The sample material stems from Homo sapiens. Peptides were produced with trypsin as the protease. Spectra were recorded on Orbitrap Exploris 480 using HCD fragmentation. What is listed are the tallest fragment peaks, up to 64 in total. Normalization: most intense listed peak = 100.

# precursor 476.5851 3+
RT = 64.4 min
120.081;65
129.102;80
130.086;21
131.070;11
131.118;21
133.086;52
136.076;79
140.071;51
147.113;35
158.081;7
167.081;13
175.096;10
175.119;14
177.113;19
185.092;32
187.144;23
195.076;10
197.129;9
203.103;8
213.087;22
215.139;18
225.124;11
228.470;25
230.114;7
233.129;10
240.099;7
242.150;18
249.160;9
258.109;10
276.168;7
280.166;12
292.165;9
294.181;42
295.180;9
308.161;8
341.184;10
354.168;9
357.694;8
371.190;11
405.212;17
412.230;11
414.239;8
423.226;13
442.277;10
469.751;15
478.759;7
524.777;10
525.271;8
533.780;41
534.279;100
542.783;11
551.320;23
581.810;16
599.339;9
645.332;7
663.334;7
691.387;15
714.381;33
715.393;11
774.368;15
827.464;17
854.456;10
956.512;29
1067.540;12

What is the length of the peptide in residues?
Its length is 11 residues.

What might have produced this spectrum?
ETLQELYKEFK, near certain, 99%

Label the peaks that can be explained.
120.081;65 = immonium F
129.102;80 = y1-H2O
130.086;21 = y1-NH3
131.070;11 = ?
131.118;21 = ?
133.086;52 = ?
136.076;79 = immonium Y
140.071;51 = ?
147.113;35 = y1
158.081;7 = ?
167.081;13 = ?
175.096;10 = ?
175.119;14 = ?
177.113;19 = ?
185.092;32 = ?
187.144;23 = int TL-CO
195.076;10 = ?
197.129;9 = int TL-H2O
203.103;8 = a2
213.087;22 = b2-H2O
215.139;18 = int TL
225.124;11 = ?
228.470;25 = ?
230.114;7 = int QE-CO
233.129;10 = ?
240.099;7 = int QE-H2O
242.150;18 = int LQ
249.160;9 = ?
258.109;10 = int QE
276.168;7 = y4 2+
280.166;12 = ?
292.165;9 = int YK
294.181;42 = y2
295.180;9 = ?
308.161;8 = ?
341.184;10 = ?
354.168;9 = ?
357.694;8 = y5 2+
371.190;11 = ?
405.212;17 = y3-H2O
412.230;11 = ?
414.239;8 = y6 2+
423.226;13 = y3
442.277;10 = ?
469.751;15 = y7-H2O 2+
478.759;7 = y7 2+
524.777;10 = ?
525.271;8 = ?
533.780;41 = y8-H2O 2+
534.279;100 = y8-NH3 2+
542.783;11 = y8 2+
551.320;23 = y4
581.810;16 = ?
599.339;9 = y9 2+
645.332;7 = ?
663.334;7 = ?
691.387;15 = ?
714.381;33 = b6
715.393;11 = ?
774.368;15 = ?
827.464;17 = y6
854.456;10 = ?
956.512;29 = y7
1067.540;12 = y8-NH3

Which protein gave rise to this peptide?
RING-type E3 ubiquitin-protein ligase PPIL2 (PPIL2, Q13356), residues 206 to 216.